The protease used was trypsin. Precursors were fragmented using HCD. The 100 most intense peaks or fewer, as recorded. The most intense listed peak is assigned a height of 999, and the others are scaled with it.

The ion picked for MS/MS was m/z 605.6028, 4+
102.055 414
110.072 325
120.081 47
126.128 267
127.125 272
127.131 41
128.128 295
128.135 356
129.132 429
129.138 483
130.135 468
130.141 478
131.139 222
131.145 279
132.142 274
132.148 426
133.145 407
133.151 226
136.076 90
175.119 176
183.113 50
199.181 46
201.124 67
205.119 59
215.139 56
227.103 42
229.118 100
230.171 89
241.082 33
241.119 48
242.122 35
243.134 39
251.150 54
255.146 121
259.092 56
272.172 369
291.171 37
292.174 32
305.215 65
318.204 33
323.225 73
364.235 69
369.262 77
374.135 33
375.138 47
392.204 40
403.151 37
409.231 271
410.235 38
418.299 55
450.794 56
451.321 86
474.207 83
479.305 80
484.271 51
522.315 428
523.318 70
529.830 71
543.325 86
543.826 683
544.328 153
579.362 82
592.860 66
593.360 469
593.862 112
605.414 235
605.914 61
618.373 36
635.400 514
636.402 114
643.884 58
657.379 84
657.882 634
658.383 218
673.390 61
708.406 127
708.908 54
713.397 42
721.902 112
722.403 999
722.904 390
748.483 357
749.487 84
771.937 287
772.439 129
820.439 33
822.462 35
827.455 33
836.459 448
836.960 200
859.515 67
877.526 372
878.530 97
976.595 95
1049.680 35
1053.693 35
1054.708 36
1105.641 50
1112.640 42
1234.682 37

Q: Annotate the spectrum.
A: b7^2 722.403; b4^2 543.826; b6^2 657.882; y5 635.400; reporter 129.138; reporter 130.141; b5^2 593.360; reporter 130.135; b9^2 836.459; reporter 129.132; y4 522.315; reporter 132.148; E immonium 102.055; reporter 133.145; b7^2 iso1 722.904; y7 877.526; y2 272.172; y6 748.483; reporter 128.135; H immonium 110.072; reporter 128.128; b8^2 771.937; reporter 131.145; reporter 132.142; reporter 127.125; y3 409.231; reporter 126.128; reporter 133.151; reporter 131.139; b6^2 iso1 658.383; b9^2 iso1 836.960; y1 175.119; b4^2 iso1 544.328; b8^2 iso1 772.439; y2-17 255.146; y5 iso1 636.402; b5^2 iso1 593.862; int. EV 229.118; y7 iso1 878.530; y8 976.595; Y immonium 136.076; y6 iso1 749.487; b3^2 479.305; b1^2 369.262; y4 iso1 523.318; int. LLH 364.235; int. EV-28 201.124; y7-18 859.515; tag ion 305.215; y3^2 205.119; b2^2 450.794; int. EI-28 215.139; int. EE 259.092; int. LH 251.150; y9 1105.641; b7-18^2 713.397; reporter 127.131; y3-17 392.204; int. EI 243.134; y3 iso1 410.235; y10 1234.682; y5-17 618.373; b9-18^2 827.455; int. EE-18 241.082; y5^2 318.204

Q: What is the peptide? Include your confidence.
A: (tmtpro)-K(tmtpro)YGEVEEVEILLHPR
Match probability: 99%

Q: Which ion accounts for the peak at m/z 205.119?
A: The ion at m/z 205.119 is y3^2, corresponding to the last 3 residues (HPR), charge 2+.

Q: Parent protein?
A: Histone-lysine N-methyltransferase SETD1A (SETD1A, O15047, Homo sapiens), residues 116 to 130.

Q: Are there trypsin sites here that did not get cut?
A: Yes, 1; the enzyme did not cut after K1.